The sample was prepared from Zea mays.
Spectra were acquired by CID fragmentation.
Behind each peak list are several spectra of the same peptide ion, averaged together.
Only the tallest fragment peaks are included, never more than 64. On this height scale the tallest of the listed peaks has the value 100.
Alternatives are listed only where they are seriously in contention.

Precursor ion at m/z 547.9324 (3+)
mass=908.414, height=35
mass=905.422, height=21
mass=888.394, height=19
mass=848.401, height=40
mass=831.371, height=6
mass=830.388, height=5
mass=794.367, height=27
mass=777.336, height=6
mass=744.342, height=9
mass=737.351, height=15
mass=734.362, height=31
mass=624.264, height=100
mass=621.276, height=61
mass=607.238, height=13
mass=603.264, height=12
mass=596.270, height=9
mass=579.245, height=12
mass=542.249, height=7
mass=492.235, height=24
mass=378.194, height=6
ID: LHSDGNLGNLENSSGK
Chance of being right: 0.90
Modifications: none; Molecular formula: C66H108N22O27; Cleavages seen: 7 of 15; Order taken from the database: L1-N6, S13-K16
Matched peaks: 378.194 y4; 492.235 y5; 542.249 precursor-17^3; 596.270 a6; 603.264 y6-18; 607.238 b6-17; 621.276 y6; 624.264 b6; 734.362 y7; 737.351 b7; 777.336 b8-17; 794.367 b8; 830.388 y8-18; 831.371 y8-17; 848.401 y8; 888.394 y9-17; 905.422 y9; 908.414 b9